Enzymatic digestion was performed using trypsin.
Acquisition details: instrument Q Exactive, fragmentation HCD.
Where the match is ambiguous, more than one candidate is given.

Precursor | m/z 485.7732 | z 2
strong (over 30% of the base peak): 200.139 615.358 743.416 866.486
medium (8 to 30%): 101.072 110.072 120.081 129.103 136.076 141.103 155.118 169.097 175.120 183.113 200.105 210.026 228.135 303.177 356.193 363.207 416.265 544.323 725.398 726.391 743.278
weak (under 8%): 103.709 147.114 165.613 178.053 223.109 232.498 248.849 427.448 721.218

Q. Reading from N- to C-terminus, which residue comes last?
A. Arginine, written R.

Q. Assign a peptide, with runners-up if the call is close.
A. NLQAQLQR
Conf.: 0.99

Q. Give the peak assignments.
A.
101.072,immonium Q
175.120,y1
200.105,internal QA
200.139,a2
228.135,b2
303.177,y2
356.193,b3
416.265,y3
544.323,y4
615.358,y5
726.391,y6-NH3
743.416,y6

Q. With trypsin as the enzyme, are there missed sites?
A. No.

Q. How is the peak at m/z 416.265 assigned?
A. It is y3 at m/z 416.265: the last 3 residues (LQR), charge 1+.

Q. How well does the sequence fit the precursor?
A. Using the theoretical m/z of 485.7751, one obtains an error of -3.8 ppm.

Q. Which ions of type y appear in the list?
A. y1, y2, y3, y4, y5 and y6.